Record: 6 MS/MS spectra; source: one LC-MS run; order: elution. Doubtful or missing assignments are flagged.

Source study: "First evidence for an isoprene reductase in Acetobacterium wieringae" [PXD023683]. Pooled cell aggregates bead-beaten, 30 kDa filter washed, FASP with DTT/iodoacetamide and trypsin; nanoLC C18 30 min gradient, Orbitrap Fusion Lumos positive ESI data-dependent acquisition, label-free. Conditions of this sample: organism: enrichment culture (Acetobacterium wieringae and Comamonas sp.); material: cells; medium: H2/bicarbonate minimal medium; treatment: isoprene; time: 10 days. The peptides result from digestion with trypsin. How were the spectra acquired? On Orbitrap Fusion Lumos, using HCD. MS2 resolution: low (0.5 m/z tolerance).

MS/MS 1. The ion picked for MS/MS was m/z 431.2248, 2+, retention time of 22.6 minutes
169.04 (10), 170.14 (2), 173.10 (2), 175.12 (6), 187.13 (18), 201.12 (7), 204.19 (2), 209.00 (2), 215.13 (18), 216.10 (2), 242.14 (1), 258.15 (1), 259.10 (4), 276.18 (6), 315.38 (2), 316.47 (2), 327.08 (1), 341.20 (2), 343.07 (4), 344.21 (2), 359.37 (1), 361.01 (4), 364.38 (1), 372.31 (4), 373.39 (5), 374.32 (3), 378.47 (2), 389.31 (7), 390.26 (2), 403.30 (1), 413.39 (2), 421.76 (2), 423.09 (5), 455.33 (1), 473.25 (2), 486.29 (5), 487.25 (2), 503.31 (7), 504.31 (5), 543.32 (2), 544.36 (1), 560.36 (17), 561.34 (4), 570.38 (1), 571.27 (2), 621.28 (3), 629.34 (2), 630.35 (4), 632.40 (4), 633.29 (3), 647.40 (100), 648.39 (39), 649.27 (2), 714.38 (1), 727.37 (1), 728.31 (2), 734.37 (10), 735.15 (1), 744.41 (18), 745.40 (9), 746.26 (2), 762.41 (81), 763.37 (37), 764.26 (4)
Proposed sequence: VDSGNLTR
Estimated confidence: 99%
Molecular formula: C34H60N12O14
Annotation:
169.04 10 unassigned
170.14 2 unassigned
173.10 2 unassigned
175.12 6 y1
187.13 18 a2
201.12 7 unassigned
204.19 2 unassigned
209.00 2 unassigned
215.13 18 b2
216.10 2 unassigned
242.14 1 unassigned
258.15 1 unassigned
259.10 4 y2-17
276.18 6 y2
315.38 2 unassigned
316.47 2 unassigned
327.08 1 unassigned
341.20 2 b4-18
343.07 4 unassigned
344.21 2 unassigned
359.37 1 unassigned
361.01 4 unassigned
364.38 1 unassigned
372.31 4 y3-17
373.39 5 unassigned
374.32 3 unassigned
378.47 2 unassigned
389.31 7 y3
390.26 2 y3 isotope
403.30 1 unassigned
413.39 2 unassigned
421.76 2 unassigned
423.09 5 unassigned
455.33 1 unassigned
473.25 2 unassigned
486.29 5 y4-17
487.25 2 unassigned
503.31 7 y4
504.31 5 unassigned
543.32 2 y5-17
544.36 1 unassigned
560.36 17 y5
561.34 4 y5 isotope
570.38 1 unassigned
571.27 2 unassigned
621.28 3 unassigned
629.34 2 y6-18
630.35 4 y6-17
632.40 4 unassigned
633.29 3 unassigned
647.40 100 y6
648.39 39 y6 isotope
649.27 2 unassigned
714.38 1 unassigned
727.37 1 unassigned
728.31 2 unassigned
734.37 10 unassigned
735.15 1 unassigned
744.41 18 y7-18
745.40 9 unassigned
746.26 2 unassigned
762.41 81 y7
763.37 37 y7 isotope
764.26 4 unassigned

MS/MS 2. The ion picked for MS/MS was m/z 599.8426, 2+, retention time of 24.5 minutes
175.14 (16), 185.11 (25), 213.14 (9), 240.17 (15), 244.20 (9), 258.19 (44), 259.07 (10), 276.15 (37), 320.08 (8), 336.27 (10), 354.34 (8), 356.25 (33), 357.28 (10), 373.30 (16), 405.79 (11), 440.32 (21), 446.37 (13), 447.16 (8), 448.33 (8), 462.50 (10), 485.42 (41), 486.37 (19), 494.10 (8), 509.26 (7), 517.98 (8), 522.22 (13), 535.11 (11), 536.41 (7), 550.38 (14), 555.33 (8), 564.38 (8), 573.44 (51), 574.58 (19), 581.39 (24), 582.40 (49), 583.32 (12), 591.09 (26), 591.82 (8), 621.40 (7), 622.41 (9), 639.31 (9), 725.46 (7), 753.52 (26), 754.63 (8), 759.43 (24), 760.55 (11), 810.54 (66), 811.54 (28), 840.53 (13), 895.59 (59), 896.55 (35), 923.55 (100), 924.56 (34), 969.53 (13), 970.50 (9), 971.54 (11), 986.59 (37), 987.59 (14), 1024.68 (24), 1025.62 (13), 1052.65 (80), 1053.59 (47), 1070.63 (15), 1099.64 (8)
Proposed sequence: VIARPSEGIEK
Estimated confidence: 90%
Molecular formula: C52H91N15O17
Annotation:
175.14 16 unassigned
185.11 25 unassigned
213.14 9 b2
240.17 15 unassigned
244.20 9 unassigned
258.19 44 y2-18
259.07 10 unassigned
276.15 37 y2
320.08 8 unassigned
336.27 10 unassigned
354.34 8 unassigned
356.25 33 unassigned
357.28 10 unassigned
373.30 16 unassigned
405.79 11 b8^2
440.32 21 b4
446.37 13 y4
447.16 8 unassigned
448.33 8 unassigned
462.50 10 b9^2
485.42 41 unassigned
486.37 19 unassigned
494.10 8 y9^2
509.26 7 unassigned
517.98 8 b10-18^2
522.22 13 unassigned
535.11 11 unassigned
536.41 7 unassigned
550.38 14 y10^2
555.33 8 unassigned
564.38 8 unassigned
573.44 51 unassigned
574.58 19 unassigned
581.39 24 unassigned
582.40 49 unassigned
583.32 12 unassigned
591.09 26 precursor-18^2
591.82 8 unassigned
621.40 7 unassigned
622.41 9 unassigned
639.31 9 unassigned
725.46 7 a7
753.52 26 b7
754.63 8 b7 isotope
759.43 24 y7
760.55 11 y7 isotope
810.54 66 b8
811.54 28 b8 isotope
840.53 13 unassigned
895.59 59 unassigned
896.55 35 unassigned
923.55 100 b9
924.56 34 b9 isotope
969.53 13 y9-17
970.50 9 y9-17 isotope
971.54 11 unassigned
986.59 37 y9
987.59 14 y9 isotope
1024.68 24 unassigned
1025.62 13 unassigned
1052.65 80 b10
1053.59 47 b10 isotope
1070.63 15 unassigned
1099.64 8 y10

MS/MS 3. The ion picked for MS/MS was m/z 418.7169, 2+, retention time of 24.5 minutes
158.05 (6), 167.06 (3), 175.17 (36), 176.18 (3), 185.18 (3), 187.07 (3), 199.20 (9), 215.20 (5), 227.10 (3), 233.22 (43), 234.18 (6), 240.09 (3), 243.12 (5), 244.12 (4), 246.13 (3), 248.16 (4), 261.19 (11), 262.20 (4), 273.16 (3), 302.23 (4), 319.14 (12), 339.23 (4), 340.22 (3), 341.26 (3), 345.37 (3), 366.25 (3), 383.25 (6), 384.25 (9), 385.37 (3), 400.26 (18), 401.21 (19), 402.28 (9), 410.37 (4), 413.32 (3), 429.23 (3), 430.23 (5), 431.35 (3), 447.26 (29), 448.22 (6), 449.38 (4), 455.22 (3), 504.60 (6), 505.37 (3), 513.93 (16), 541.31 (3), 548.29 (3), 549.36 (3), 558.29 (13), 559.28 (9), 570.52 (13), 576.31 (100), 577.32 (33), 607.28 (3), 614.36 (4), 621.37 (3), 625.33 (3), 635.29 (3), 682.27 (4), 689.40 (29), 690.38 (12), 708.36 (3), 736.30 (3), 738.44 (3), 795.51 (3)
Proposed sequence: FLEQGSR
Estimated confidence: 95%
Molecular formula: C36H57N11O12
Annotation:
158.05 6 unassigned
167.06 3 unassigned
175.17 36 y1
176.18 3 unassigned
185.18 3 unassigned
187.07 3 unassigned
199.20 9 unassigned
215.20 5 unassigned
227.10 3 unassigned
233.22 43 a2
234.18 6 unassigned
240.09 3 unassigned
243.12 5 b2-18
244.12 4 unassigned
246.13 3 unassigned
248.16 4 unassigned
261.19 11 b2
262.20 4 y2
273.16 3 unassigned
302.23 4 unassigned
319.14 12 y3
339.23 4 unassigned
340.22 3 unassigned
341.26 3 unassigned
345.37 3 unassigned
366.25 3 unassigned
383.25 6 unassigned
384.25 9 unassigned
385.37 3 unassigned
400.26 18 unassigned
401.21 19 unassigned
402.28 9 unassigned
410.37 4 unassigned
413.32 3 unassigned
429.23 3 y4-18
430.23 5 y4-17
431.35 3 unassigned
447.26 29 y4
448.22 6 y4 isotope
449.38 4 unassigned
455.22 3 unassigned
504.60 6 unassigned
505.37 3 unassigned
513.93 16 unassigned
541.31 3 unassigned
548.29 3 unassigned
549.36 3 unassigned
558.29 13 b5-17 or y5-18
559.28 9 unassigned
570.52 13 unassigned
576.31 100 y5
577.32 33 y5 isotope
607.28 3 unassigned
614.36 4 unassigned
621.37 3 unassigned
625.33 3 unassigned
635.29 3 unassigned
682.27 4 unassigned
689.40 29 y6
690.38 12 y6 isotope
708.36 3 unassigned
736.30 3 unassigned
738.44 3 unassigned
795.51 3 unassigned

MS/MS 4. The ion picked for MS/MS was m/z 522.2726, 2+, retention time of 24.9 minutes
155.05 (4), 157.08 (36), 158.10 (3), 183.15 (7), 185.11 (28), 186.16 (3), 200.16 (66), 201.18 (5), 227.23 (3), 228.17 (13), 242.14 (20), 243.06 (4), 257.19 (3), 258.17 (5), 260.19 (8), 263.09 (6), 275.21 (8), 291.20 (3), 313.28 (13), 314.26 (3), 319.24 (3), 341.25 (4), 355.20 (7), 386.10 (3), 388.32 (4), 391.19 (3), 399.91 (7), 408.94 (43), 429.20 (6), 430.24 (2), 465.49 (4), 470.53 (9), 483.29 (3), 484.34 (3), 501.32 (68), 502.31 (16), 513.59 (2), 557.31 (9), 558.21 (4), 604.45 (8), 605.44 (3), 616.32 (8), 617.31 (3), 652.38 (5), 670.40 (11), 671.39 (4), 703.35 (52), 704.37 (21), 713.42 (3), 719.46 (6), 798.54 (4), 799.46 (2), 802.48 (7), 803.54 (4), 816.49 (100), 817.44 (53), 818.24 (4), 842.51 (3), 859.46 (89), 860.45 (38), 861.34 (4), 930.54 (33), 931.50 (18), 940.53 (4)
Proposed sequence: LAGVSDPEQK
Estimated confidence: 98%
Molecular formula: C44H74N12O17
Annotation:
155.05 4 unassigned
157.08 36 a2
158.10 3 unassigned
183.15 7 unassigned
185.11 28 b2
186.16 3 unassigned
200.16 66 unassigned
201.18 5 unassigned
227.23 3 unassigned
228.17 13 unassigned
242.14 20 b3
243.06 4 unassigned
257.19 3 y2-18
258.17 5 y2-17
260.19 8 unassigned
263.09 6 unassigned
275.21 8 y2
291.20 3 unassigned
313.28 13 a4
314.26 3 unassigned
319.24 3 unassigned
341.25 4 b4
355.20 7 unassigned
386.10 3 unassigned
388.32 4 unassigned
391.19 3 unassigned
399.91 7 unassigned
408.94 43 unassigned
429.20 6 unassigned
430.24 2 unassigned
465.49 4 unassigned
470.53 9 unassigned
483.29 3 y4-18
484.34 3 unassigned
501.32 68 y4
502.31 16 y4 isotope
513.59 2 unassigned
557.31 9 unassigned
558.21 4 unassigned
604.45 8 unassigned
605.44 3 unassigned
616.32 8 y5
617.31 3 y5 isotope
652.38 5 unassigned
670.40 11 unassigned
671.39 4 unassigned
703.35 52 y6
704.37 21 y6 isotope
713.42 3 unassigned
719.46 6 unassigned
798.54 4 unassigned
799.46 2 unassigned
802.48 7 y7
803.54 4 y7 isotope
816.49 100 unassigned
817.44 53 unassigned
818.24 4 unassigned
842.51 3 y8-17
859.46 89 y8
860.45 38 y8 isotope
861.34 4 unassigned
930.54 33 y9
931.50 18 y9 isotope
940.53 4 unassigned

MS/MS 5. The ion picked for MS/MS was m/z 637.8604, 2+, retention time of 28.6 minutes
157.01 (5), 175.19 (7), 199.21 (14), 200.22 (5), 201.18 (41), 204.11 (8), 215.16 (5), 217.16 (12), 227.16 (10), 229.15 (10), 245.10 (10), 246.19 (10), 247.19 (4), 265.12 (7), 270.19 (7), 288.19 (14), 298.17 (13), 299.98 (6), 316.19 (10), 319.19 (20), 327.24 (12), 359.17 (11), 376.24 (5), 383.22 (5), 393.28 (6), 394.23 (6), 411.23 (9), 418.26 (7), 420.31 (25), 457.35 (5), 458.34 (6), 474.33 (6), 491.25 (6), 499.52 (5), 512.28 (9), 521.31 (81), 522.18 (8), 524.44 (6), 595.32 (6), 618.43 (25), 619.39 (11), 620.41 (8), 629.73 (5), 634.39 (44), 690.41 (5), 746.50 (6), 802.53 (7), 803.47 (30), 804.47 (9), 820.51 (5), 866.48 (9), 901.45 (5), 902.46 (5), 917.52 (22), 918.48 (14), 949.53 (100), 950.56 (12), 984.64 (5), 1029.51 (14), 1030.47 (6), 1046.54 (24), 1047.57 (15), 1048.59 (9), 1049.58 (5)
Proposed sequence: not identified

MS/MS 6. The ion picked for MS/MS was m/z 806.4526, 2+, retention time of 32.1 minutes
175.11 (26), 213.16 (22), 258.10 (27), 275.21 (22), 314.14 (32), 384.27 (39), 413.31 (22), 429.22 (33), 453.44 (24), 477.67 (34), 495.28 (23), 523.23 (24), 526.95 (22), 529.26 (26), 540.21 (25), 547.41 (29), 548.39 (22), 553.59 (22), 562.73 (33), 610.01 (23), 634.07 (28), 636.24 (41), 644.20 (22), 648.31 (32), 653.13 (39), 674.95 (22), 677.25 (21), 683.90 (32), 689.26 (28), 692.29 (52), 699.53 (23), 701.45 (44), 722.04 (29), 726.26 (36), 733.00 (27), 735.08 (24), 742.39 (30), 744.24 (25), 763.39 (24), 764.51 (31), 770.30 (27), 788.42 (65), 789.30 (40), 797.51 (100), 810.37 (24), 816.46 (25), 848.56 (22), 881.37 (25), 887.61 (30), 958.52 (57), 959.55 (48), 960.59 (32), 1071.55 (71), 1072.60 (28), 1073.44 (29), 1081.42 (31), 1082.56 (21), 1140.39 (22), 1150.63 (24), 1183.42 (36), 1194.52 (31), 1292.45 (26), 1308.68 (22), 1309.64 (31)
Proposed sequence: not identified